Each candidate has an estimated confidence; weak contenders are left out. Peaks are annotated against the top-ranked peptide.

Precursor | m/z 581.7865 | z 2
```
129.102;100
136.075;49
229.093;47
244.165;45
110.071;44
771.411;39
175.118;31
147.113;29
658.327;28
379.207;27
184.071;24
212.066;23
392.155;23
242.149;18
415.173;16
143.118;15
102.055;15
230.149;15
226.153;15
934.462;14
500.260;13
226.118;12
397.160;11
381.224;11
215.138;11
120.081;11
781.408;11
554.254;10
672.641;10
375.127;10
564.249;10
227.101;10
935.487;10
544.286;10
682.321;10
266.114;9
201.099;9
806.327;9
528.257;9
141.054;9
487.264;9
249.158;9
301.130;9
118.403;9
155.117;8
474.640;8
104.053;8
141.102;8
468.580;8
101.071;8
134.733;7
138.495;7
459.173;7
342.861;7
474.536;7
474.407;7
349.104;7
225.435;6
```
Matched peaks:
- 147.113: y1 +K
- 244.165: y2 +P
- 381.224: y3 +H
- 544.286: y4 +Y
- 658.327: y5 +N
- 771.411: y6 +I
- 229.093: b2 +NN
- 392.155: b3 +Y
- 129.102: y1-H2O
- 226.153: y2-H2O
- 212.066: b2-NH3
- 375.127: b3-NH3
- 201.099: a2
- 415.173: int(NYH)
- 528.257: int(INYH)
- 110.071: immonium H
- 136.075: immonium Y
ID: NNYINYHPK
How sure: confident, 99%
Molecular formula: C53H75N15O15
Calculated monoisotopic mass: 1161.5567 Da
Precursor mass error: +1.5 ppm
Source protein: Caffeoyl-CoA O-methyltransferase (AXG93_3114s1110, A0A176W836)
Order not shown by the fragments: none

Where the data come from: The analysed material came from Marchantia polymorpha. The digest was prepared with trypsin. Fragment spectra were generated by HCD and measured on Q Exactive Plus.